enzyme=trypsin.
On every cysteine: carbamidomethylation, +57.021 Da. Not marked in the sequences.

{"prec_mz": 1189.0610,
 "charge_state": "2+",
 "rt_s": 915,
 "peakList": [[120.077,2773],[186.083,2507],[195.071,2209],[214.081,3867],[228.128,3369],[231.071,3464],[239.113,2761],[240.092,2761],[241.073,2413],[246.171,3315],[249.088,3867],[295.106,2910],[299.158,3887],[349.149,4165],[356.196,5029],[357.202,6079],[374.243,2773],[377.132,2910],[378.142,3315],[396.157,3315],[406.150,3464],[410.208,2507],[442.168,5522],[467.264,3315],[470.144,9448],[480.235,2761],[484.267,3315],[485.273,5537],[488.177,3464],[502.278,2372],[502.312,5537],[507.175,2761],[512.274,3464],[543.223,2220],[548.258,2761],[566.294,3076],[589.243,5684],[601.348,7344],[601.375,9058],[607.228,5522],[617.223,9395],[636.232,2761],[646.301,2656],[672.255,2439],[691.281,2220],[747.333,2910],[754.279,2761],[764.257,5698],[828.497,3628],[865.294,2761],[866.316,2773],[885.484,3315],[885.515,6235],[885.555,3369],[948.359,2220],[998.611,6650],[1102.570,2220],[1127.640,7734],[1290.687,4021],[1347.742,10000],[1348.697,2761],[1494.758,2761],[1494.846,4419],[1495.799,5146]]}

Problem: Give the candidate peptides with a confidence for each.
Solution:
* EEDGGFM[+15.9949]TFGYELGQVVQQVK | 99%

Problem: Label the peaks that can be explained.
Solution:
ion	m/z
b2-H2O	241.073
int M[+15.9949]T	249.088
int VQQ	356.196
y3-NH3	357.202
y3	374.243
int FM[+15.9949]T	396.157
b5-H2O	470.144
y4-NH3	485.273
b5	488.177
y4	502.312
int FM[+15.9949]TF	543.223
y5	601.375
b6-H2O	617.223
b7-H2O	764.257
y7	828.497
b8-H2O	865.294
y8	885.515
y9	998.611
y10	1127.640
y11	1290.687
y12	1347.742
y13	1494.758

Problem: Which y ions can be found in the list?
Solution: y3, y4, y5, y7, y8, y9, y10, y11, y12 and y13.

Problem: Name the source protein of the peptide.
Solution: Hop family adhesin AlpB (alpB, A0AAE7DVB1, Helicobacter pylori), residues 42 to 62; number of other genes with the same peptide: 31.

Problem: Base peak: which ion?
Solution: m/z 1347.742 is due to y12, that is, the last 12 residues (GYELGQVVQQVK), charge 1+.